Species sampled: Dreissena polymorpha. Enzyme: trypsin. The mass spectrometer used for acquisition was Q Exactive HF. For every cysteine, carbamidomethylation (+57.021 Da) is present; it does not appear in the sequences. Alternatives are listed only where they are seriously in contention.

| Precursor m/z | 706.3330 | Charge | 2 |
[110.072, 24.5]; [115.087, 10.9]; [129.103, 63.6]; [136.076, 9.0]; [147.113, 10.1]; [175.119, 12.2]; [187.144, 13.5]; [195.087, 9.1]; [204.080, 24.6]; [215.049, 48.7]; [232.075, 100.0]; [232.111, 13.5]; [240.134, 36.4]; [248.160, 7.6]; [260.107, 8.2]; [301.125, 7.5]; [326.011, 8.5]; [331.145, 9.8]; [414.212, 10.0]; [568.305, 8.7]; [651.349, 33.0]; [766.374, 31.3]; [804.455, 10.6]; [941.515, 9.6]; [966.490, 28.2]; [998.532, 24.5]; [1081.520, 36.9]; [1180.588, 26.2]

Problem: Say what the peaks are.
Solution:
129.103 → y1-H2O+
147.113 → y1+
204.080 → a2+
232.075 → b2+
232.111 → int(CV-CO)
248.160 → y2+
260.107 → int(CV)
331.145 → b3+
651.349 → y6+
766.374 → y7+
966.490 → y9+
1081.520 → y10+
1180.588 → y11+

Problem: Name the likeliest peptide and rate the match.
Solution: ACVDTVDSGKMTK (prob. 99%)

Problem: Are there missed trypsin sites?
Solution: 1 found, after K10.

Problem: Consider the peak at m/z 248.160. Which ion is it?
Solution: Peak m/z 248.160 -> y2+: the last 2 residues (TK), charge 1+.

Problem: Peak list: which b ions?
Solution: b2 and b3.

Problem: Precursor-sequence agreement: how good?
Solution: By calculation the m/z is 706.3314, which means an error of +2.2 ppm.